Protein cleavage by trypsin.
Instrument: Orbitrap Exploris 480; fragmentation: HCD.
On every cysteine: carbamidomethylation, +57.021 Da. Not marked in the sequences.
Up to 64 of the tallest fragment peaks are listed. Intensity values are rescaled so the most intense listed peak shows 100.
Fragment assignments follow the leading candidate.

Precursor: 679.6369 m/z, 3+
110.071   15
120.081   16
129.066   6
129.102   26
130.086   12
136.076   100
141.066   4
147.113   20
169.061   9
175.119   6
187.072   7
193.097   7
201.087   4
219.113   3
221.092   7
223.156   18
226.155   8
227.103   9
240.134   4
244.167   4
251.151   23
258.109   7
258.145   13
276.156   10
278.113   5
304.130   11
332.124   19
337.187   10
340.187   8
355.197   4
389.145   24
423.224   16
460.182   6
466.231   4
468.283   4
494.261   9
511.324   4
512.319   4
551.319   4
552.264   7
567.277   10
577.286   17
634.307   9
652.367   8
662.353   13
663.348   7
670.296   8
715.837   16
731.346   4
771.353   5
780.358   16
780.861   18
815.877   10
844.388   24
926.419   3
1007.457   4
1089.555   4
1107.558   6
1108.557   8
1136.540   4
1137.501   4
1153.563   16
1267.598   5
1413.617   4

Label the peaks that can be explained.
147.113,y1
276.156,y2
423.224,y3
494.261,y4
1153.563,y9
577.286,y9 2+
1267.598,y10
634.307,y10 2+
715.837,y11 2+
780.358,y12 2+
815.877,y13 2+
844.388,y14 2+
187.072,b2
129.102,y1-H2O
130.086,y1-NH3
258.145,y2-H2O
1136.540,y9-NH3
771.353,y12-H2O 2+
169.061,b2-H2O
332.124,b3-H2O
389.145,b4-H2O
460.182,b5-H2O
129.066,int GA
193.097,int GY-CO
201.087,int AE
219.113,int AF
221.092,int GY
258.109,int GAE
278.113,int YN
731.346,int PNRYEA
120.081,F immonium
136.076,Y immonium
780.861,y12 2+ iso1

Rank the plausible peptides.
EGYGAEYNPNRYEAFEK, probability 0.99